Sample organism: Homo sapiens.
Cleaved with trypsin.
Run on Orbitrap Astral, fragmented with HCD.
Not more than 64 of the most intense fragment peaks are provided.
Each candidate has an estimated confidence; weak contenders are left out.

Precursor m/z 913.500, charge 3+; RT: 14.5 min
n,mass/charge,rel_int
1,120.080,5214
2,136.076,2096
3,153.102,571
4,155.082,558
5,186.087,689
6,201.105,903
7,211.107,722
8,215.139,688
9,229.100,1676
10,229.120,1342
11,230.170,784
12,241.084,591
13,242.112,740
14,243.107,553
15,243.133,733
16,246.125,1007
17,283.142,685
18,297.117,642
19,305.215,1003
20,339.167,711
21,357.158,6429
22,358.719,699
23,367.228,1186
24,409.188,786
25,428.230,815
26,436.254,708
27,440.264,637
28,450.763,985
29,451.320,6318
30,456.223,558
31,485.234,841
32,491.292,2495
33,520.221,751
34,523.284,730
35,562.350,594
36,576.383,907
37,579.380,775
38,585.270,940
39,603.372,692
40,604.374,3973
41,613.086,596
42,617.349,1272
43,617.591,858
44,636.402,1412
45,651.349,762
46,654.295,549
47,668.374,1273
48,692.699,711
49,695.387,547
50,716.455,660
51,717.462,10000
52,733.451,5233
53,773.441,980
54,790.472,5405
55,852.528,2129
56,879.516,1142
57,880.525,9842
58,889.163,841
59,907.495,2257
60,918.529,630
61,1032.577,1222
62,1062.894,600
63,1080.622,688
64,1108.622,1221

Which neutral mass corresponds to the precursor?
2737.478 Da = 3 × (m/z − 1.00728).

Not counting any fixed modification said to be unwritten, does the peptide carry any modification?
Yes, the peptide carries a TMTpro tag on the N-terminus and a TMTpro tag on K19.

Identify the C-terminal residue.
Lysine, symbol K.

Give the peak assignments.
y1 +K(+304.21) (451.320), y2 +Q (579.380), y3 +G (636.402), y4 +P (733.451), y4²⁺ (367.228), y5 +G (790.472), y6 +Q (918.529), y8 +GG (1032.577), b1 +(+304.21)-W (491.292), b2 +L (604.374), b3 +L (717.462), b4 +Y (880.525), b6 +PM (1108.622), y2-NH3 (562.350), y4-NH3²⁺ (358.719), y5-NH3 (773.441), a2 (576.383), a4 (852.528), a6 (1080.622), p-H2O³⁺ (907.495), int. GP (155.082), int. GQ (186.087), int. PM-CO (201.105), int. VE-H2O (211.107), int. EL-CO (215.139), int. PM (229.100), int. VE (229.120), int. GGQ (243.107), int. EL (243.133), int. QGP (283.142), int. PMQ (357.158), int. YPMQ (520.221), int. PMQVE (585.270), imm Y (136.076), cleaved tag (305.215)

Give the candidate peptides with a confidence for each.
(+304.21)-WLLYPMQVELEGGQGPGQK(+304.21) (almost certain, 99%)

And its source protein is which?
Integrin alpha-7 (ITGA7, Q13683), residues 918 to 936.

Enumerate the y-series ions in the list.
y1, y2, y3, y4, y5, y6 and y8.